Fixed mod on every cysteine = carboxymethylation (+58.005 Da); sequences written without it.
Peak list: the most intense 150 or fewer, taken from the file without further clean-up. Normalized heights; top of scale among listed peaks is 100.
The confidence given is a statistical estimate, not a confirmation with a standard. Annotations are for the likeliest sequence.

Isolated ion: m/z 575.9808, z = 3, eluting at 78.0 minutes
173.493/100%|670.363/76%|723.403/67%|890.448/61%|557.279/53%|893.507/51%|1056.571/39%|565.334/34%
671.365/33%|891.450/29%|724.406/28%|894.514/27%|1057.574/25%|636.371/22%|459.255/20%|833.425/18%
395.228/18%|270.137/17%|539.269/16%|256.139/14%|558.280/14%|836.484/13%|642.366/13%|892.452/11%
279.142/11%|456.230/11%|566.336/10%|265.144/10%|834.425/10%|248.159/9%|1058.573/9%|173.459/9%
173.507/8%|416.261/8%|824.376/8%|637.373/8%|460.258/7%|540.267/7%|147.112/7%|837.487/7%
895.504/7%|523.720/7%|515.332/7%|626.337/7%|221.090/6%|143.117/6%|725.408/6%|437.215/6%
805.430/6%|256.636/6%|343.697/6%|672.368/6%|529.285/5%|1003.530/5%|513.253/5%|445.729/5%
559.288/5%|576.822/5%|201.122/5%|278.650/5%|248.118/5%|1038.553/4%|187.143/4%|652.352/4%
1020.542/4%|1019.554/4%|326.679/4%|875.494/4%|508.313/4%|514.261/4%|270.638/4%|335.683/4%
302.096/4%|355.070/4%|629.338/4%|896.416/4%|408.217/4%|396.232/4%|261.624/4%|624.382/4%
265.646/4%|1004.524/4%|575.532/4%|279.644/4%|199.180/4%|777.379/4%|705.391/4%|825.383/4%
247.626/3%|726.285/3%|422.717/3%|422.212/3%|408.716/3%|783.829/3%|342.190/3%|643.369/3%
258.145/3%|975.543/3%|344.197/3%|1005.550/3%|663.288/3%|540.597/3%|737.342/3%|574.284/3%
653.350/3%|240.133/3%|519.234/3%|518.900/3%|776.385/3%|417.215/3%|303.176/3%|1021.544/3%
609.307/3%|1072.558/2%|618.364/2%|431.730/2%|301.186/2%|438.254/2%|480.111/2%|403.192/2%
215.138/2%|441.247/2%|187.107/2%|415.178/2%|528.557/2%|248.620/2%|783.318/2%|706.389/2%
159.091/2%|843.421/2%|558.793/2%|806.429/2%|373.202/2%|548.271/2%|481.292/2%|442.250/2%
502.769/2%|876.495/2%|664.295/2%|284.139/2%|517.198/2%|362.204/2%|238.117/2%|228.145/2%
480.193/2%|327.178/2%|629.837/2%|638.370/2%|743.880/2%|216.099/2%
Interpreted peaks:
y1 147.112
y2 248.159
y3 395.228
y4 508.313
y5 565.334
y6 636.371
y7 723.403
y7 2+ 362.204
y8 836.484
y9 893.507
y10 1056.571
b2 228.145
b3 342.190
b4 456.230
b5 557.279
b5 2+ 279.142
b6 670.363
b6 2+ 335.683
b7 833.425
b7 2+ 417.215
b8 890.448
b8 2+ 445.729
b9 1003.530
y6-H2O 618.364
y7-H2O 705.391
y9-H2O 875.494
y9-H2O 2+ 438.254
y10-H2O 1038.553
b5-H2O 539.269
b5-H2O 2+ 270.137
b6-H2O 652.352
b6-H2O 2+ 326.679
b8-NH3 2+ 437.215
b10-H2O 1072.558
a5 529.285
a6 642.366
a7 805.430
internal TL-CO 187.143
internal LS 201.122
internal TL 215.138
internal NT 216.099
internal YG 221.090
internal GLS-H2O 240.133
internal GLS 258.145
b5-H2O 2+ M+1 270.638
b5 2+ M+1 279.644
b6-H2O 2+ M+1 327.178
y3 M+1 396.232
b5-H2O M+1 540.267
b5 M+1 558.280
b5 M+2 559.288
y5 M+1 566.336
y6 M+1 637.373
y6 M+2 638.370
a6 M+1 643.369
b6-H2O M+1 653.350
b6 M+1 671.365
b6 M+2 672.368
y7-H2O M+1 706.389
y7 M+1 724.406
y7 M+2 725.408
a7 M+1 806.429
b7 M+1 834.425
y8 M+1 837.487
y9-H2O M+1 876.495
b8 M+1 891.450
b8 M+2 892.452
y9 M+1 894.514
b9 M+1 1004.524
y10 M+1 1057.574
y10 M+2 1058.573
Putative IDs: {"RANNTLYGLSAGIFTK": 0.99}
Explained intensity: 68% | Bonds covered: 14 of 15 | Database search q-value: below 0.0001 | Measured neutral mass: 1724.921 Da
Apparently also in the isolation window: DIKHDPSLLPWTASYDPGSAK, charge 4, m/z 575.29; its peaks: y5 459.255, y6 574.284, y7 737.342, y8 824.376, b9 1019.554

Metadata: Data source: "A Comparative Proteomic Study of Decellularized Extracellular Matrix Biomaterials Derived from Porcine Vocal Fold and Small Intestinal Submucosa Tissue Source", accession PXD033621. Sample: Sus scrofa. Sample conditions: material: vocal fold; treatment: native (not decellularized). Proteolysis was carried out with trypsin. Analysis was carried out on Orbitrap Fusion.